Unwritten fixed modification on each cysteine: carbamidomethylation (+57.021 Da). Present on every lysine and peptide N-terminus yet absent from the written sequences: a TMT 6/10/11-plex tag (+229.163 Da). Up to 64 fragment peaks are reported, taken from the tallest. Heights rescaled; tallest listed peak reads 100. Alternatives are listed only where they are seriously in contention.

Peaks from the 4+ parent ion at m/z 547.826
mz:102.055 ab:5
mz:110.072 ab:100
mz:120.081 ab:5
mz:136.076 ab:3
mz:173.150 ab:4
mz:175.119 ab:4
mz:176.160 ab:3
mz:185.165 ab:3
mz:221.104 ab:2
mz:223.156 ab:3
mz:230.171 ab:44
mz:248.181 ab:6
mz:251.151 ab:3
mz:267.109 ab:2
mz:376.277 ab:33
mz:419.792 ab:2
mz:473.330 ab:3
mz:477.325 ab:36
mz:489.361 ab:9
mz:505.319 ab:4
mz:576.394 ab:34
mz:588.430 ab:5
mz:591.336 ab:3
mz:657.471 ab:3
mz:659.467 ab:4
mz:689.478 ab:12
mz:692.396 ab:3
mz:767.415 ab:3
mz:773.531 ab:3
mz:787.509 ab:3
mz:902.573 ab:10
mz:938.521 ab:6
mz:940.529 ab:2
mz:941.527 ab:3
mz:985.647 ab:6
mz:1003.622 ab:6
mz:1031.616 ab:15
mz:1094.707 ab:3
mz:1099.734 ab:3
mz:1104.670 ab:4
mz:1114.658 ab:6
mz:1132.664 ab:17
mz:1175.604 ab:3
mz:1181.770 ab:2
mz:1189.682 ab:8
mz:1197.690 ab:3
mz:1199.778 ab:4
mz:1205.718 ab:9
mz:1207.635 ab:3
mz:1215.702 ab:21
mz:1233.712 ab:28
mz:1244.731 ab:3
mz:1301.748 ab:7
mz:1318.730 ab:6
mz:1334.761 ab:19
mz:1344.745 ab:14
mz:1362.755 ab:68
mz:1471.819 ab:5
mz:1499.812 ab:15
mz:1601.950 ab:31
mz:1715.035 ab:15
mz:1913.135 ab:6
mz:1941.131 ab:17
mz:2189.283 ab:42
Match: SKVEETTEHLVTK, probability 99%
PTMs: only the fixed ones; Chemical formula: C88[13C]12H169N20[15N]3O30; Theoretical neutral mass: 2187.2719 Da; Explained intensity: 68%; Cleavages seen: 10 of 12; Source protein: Kinesin-like protein KIF11 (KIF11, P52732); Location: 1033-1045; Species: Homo sapiens
Peak labels: 376.277: y1; 477.325: y2; 576.394: y3; 689.478: y4; 773.531: b3; 902.573: b4; 1031.616: b5; 1132.664: b6; 1233.712: b7; 1362.755: b8; 1499.812: b9; 1114.658: b6-H2O; 1215.702: b7-H2O; 1344.745: b8-H2O; 1003.622: a5; 1104.670: a6; 1205.718: a7; 1334.761: a8; 1471.819: a9; 223.156: HL-CO internal; 251.151: HL internal; 267.109: EH internal; 102.055: imm. E; 110.072: imm. H; 230.171: whole tag

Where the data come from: Source organism: Homo sapiens. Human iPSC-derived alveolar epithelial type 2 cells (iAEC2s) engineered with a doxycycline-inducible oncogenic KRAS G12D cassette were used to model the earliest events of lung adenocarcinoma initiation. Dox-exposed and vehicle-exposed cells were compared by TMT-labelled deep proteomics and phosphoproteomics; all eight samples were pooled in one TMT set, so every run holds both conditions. Sample conditions: strain: iPSC line with NKX2-1 GFP and SFTPC tdTomato reporters; material: iPSC-derived alveolar epithelial type 2 cells; genotype: doxycycline-inducible KRAS G12D in AAVS1; extract: whole proteome; tmt mix: doxycycline vs vehicle. Protease: trypsin. Analysis was carried out on Q Exactive HF-X. Note that fragments of known charge are reported as if singly charged.